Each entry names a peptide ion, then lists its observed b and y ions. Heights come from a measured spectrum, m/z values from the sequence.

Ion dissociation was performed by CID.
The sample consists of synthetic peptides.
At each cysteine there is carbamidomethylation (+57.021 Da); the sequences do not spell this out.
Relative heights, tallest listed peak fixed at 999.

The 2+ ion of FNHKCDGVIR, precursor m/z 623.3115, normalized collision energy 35
175.119	33	y1
262.119	39	b2
280.164	27	y5 2+
288.203	100	y2
344.155	14	b5 2+
360.179	13	y6 2+
387.271	5	y3
399.178	155	b3
401.669	31	b6 2+
424.226	58	y7 2+
430.179	53	b7 2+
444.293	412	y4
492.756	999	y8 2+
527.273	207	b4
536.256	126	b9 2+
549.777	251	y9 2+
559.320	360	y5
687.303	66	b5
719.350	631	y6
802.330	270	b6
847.445	345	y7
859.352	61	b7
958.420	66	b8
984.504	112	y8
1071.504	123	b9
1098.547	68	y9

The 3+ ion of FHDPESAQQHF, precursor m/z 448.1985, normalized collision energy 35
143.071	12	b2 2+
152.076	4	y2 2+
166.086	495	y1
216.106	25	y3 2+
249.111	33	b4 2+
280.135	290	y4 2+
285.135	76	b2
303.145	124	y2
313.632	414	b5 2+
315.653	292	y5 2+
357.148	239	b6 2+
359.169	519	y6 2+
392.667	901	b7 2+
400.162	206	b3
423.691	16	y7 2+
431.204	753	y3
456.696	148	b8 2+
472.217	68	y8 2+
497.214	70	b4
520.725	82	b9 2+
529.731	32	y9 2+
559.262	999	y4
589.255	458	b10 2+
598.260	62	y10 2+
626.257	395	b5
630.299	199	y5
713.289	174	b6
717.331	183	y6
784.326	105	b7
912.385	5	b8

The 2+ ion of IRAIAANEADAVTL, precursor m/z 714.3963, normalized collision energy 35
233.150	223	y2
270.192	27	b2
332.218	31	y3
341.230	24	b3
403.255	12	y4
420.240	2	b8 2+
454.314	89	b4
513.272	94	b10 2+
518.282	23	y5
525.351	73	b5
548.791	330	b11 2+
589.319	222	y6
596.388	91	b6
598.325	629	b12 2+
648.849	999	b13 2+
657.854	19	y13 2+
710.431	1	b7
832.405	38	y8
839.473	88	b8
903.442	25	y9
910.510	96	b9
974.479	46	y10
1025.537	123	b10
1087.563	7	y11
1096.575	276	b11
1158.600	19	y12
1195.643	974	b12
1296.691	7	b13
1314.701	1	y13

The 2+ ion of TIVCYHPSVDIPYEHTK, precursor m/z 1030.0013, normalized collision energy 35
314.207	3	b3
385.219	30	y3
474.238	10	b4
514.262	5	y4
551.282	4	y9 2+
586.774	3	b10 2+
637.301	15	b5
643.316	10	b11 2+
643.325	10	y11 2+
677.325	11	y5
691.842	5	b12 2+
711.854	21	y12 2+
774.360	582	b6
774.378	582	y6
793.386	23	y13 2+
871.413	20	b7
873.401	69	y14 2+
887.462	278	y7
906.425	48	b15 2+
922.935	105	y15 2+
956.949	114	b16 2+
958.445	37	b8
979.477	19	y16 2+
1057.514	31	b9
1101.557	16	y9
1172.541	310	b10
1188.589	36	y10
1285.625	999	b11
1285.642	999	y11
1382.677	9	b12
1422.701	133	y12
1545.741	37	b13
1585.765	34	y13
1745.795	18	y14
1912.890	1	b16

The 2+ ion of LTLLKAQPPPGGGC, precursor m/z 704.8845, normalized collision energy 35
215.139	3	b2
236.070	4	y2
293.091	5	y3
328.223	26	b3
350.113	3	y4
384.753	1	b7 2+
433.279	4	b8 2+
441.307	47	b4
447.166	31	y5
530.332	1	b10 2+
541.277	17	y11 2+
544.218	133	y6
569.402	26	b5
587.353	5	b12 2+
597.819	93	y12 2+
615.864	21	b13 2+
640.439	71	b6
641.271	999	y7
648.342	13	y13 2+
768.498	917	b7
769.330	343	y8
840.367	45	y9
865.551	115	b8
962.603	31	b9
968.462	117	y10
1059.656	5	b10
1081.546	32	y11
1116.678	11	b11
1173.699	14	b12
1194.630	10	y12
1230.720	15	b13
1295.678	1	y13